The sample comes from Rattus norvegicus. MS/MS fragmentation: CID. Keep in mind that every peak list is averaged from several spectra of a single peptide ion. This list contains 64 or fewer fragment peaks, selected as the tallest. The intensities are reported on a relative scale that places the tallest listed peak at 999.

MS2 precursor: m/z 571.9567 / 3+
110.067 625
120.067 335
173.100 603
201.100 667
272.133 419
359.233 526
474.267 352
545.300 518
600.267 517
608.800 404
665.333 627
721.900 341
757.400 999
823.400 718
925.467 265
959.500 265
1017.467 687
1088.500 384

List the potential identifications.
AEALLQAGHYDADAIR (prob. 99%)

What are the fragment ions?
359.233 y3
474.267 y4
545.300 y5
823.400 y7
1017.467 y9
1088.500 y10
608.800 y11++
665.333 y12++
721.900 y13++
757.400 y14++
272.133 b3
600.267 y11-NH3++

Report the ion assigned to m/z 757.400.
That peak, m/z 757.400, is y14++: the last 14 residues (ALLQAGHYDADAIR), charge 2+.

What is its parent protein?
Kalirin (Kalrn, P97924), residues 936 to 951.

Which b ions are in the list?
b3.